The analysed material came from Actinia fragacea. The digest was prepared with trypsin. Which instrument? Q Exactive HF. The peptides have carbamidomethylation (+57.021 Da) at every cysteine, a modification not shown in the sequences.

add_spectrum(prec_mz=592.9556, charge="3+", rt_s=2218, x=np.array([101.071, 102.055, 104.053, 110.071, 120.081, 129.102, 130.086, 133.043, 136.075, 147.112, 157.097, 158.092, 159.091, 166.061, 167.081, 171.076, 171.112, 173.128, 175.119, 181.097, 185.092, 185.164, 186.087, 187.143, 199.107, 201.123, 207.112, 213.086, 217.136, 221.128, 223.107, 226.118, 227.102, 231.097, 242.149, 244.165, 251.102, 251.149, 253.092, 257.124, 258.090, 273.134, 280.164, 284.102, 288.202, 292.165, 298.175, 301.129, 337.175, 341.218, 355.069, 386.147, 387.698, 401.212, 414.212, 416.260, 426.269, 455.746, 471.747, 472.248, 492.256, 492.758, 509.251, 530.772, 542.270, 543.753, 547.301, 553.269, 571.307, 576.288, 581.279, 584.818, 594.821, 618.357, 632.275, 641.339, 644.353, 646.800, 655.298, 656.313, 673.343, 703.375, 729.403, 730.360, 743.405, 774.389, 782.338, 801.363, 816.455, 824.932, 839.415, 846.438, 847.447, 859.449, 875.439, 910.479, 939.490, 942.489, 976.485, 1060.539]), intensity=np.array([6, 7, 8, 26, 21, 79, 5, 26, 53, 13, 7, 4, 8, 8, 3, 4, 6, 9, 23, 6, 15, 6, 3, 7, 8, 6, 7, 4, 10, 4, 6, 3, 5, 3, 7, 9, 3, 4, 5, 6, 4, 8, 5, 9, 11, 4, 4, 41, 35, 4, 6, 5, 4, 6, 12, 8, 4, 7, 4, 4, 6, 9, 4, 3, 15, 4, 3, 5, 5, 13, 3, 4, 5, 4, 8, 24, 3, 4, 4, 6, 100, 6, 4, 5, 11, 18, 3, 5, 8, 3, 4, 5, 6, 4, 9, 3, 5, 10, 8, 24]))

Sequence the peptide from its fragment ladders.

Precursor m/z = 592.9556, charge = 3+, neutral mass = 1775.845 Da.

y series (read from the C-terminus; start 19.018, water plus a proton):
y1 175.119: +156.101 = R
y2 288.202: +113.083 = L/I
y3 416.260: +128.058 = Q
y4 576.288: +160.028 = C(+57.02)
y5 673.343: +97.055 = P
y6 774.389: +101.046 = T
y7 875.439: +101.050 = T
y8 976.485: +101.046 = T
From the final y ion to the full peptide (MH+): 800.37 = residues left unassigned

b series (read from the N-terminus; start 1.007, a proton):
b2 301.129: +300.122 = perhaps H + Y, or N + W (order unknown)
b3 414.212: +113.083 = L/I
b4 542.270: +128.058 = Q
b5 641.339: +99.069 = V
b6 801.363: +160.024 = C(+57.02)

These steps get as far as <gap 300.122>LQVCTTTPCQLR, leaving the gaps open. Leu and Ile weigh the same, so both are written L.

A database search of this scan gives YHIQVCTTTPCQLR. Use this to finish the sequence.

The gap of 300.122 is YH, calculated 300.122.
Calculated mass 1775.845 Da; observed 1775.845 Da.

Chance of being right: 99%
Peak labels:
101.071: imm. Q
110.071: imm. H
133.043: imm. C(cam)
136.075: imm. Y
158.092: y1-NH3+
171.112: TP-CO internal
175.119: y1+
181.097: TP-H2O internal
199.107: TP internal
242.149: IQ internal
251.149: HI internal
258.090: PC internal
273.134: a2+
288.202: y2+
301.129: b2+
337.175: y5++
341.218: IQV internal
386.147: PCQ internal
387.698: y6++
414.212: b3+
416.260: y3+
542.270: b4+
543.753: b9-H2O++
576.288: y4+
641.339: b5+
656.313: y5-NH3+
673.343: y5+
730.360: y12-NH3++
774.389: y6+
801.363: b6+
875.439: y7+
976.485: y8+